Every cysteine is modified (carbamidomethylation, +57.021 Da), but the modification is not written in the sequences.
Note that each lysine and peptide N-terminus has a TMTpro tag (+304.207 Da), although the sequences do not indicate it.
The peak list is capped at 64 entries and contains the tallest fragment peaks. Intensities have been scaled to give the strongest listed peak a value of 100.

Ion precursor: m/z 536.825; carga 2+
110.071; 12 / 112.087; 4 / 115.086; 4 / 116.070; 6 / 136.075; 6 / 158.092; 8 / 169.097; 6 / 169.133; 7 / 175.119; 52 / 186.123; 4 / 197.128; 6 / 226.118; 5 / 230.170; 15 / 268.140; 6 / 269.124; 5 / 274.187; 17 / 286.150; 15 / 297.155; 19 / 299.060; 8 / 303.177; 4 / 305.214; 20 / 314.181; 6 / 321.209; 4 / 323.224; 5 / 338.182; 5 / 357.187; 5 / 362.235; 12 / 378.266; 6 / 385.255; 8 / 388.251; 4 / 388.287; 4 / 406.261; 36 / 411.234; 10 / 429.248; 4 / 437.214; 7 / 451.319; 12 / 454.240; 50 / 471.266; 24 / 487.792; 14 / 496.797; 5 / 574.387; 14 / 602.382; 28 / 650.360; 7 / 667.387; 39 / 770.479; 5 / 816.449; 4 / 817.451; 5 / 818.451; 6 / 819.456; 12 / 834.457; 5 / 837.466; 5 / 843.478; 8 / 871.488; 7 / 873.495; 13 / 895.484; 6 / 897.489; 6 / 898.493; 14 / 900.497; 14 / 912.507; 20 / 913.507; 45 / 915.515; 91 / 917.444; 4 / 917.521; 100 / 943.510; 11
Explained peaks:
y1: 175.12
y2: 303.18
y4: 471.27
y6: 667.39
b1: 406.26
b3: 602.38
b5: 770.48
y1-NH3: 158.09
y2-NH3: 286.15
y3-NH3: 357.19
y4-NH3: 454.24
y6-NH3: 650.36
a1: 378.27
a3: 574.39
internal PAQ: 297.16
immonium R-NH3: 112.09
cleaved tag: 305.21
Putative IDs:
#1 TPVPAQR 85%
Mods: only the fixed ones | Matched intensity: 36% | Observed mass: 1071.635 Da | Order taken from the database: P2-V3, P4-A5

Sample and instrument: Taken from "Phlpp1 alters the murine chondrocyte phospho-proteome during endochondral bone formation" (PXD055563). Material from Mus musculus was analysed. Sample details: material: chondrocytes; extract: total protein (unenriched); fraction: 12. The peptides result from digestion with trypsin. Spectra were acquired on Orbitrap Fusion Lumos.